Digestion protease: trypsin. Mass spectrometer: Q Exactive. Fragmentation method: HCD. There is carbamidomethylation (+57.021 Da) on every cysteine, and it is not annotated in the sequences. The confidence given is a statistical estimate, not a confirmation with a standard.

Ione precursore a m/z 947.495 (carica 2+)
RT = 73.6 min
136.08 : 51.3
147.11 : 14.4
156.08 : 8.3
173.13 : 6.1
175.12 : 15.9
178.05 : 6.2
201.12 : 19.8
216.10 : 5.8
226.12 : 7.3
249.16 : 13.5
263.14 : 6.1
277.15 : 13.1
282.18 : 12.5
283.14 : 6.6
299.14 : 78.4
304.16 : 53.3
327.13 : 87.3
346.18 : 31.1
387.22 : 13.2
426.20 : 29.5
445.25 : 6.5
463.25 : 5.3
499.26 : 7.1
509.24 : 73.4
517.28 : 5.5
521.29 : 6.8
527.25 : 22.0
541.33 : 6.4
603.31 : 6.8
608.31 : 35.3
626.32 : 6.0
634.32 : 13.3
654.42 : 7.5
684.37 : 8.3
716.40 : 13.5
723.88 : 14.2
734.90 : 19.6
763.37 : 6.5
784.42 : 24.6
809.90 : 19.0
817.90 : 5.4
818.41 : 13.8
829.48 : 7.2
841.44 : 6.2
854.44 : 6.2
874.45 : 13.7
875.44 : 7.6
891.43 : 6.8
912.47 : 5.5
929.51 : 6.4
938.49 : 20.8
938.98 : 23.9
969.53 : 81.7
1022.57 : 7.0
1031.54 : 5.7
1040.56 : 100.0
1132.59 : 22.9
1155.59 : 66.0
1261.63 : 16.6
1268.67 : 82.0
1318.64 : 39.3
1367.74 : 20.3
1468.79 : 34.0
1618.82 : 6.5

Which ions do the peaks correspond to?
147.11 is y_1, 969.53 is y_8, 1040.56 is y_9, 1155.59 is y_10, 1268.67 is y_11, 1367.74 is y_12, 684.37 is y_12(2+), 1468.79 is y_13, 734.90 is y_13(2+), 784.42 is y_14(2+), 327.13 is b_2, 426.20 is b_3, 527.25 is b_4, 626.32 is b_5, 854.44 is b_7, 817.90 is b_14(2+), 874.45 is b_15(2+), 1022.57 is y_9-H2O, 509.24 is b_4-H2O, 608.31 is b_5-H2O, 299.14 is a_2, 499.26 is a_4, 938.49 is parent-H2O(2+), 938.98 is parent-NH3(2+), 173.13 is int VT-CO, 201.12 is int VT, 226.12 is int APG, 263.14 is int YV, 463.25 is int YVTV, 136.08 is immonium Y

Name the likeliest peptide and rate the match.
{"YYVTVIDAPGHRDFIK": 0.99}

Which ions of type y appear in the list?
y1, y8, y9, y10, y11, y12, y13 and y14.

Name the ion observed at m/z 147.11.
The identity of the m/z 147.11 peak is y_1: the last residue (K), charge 1+.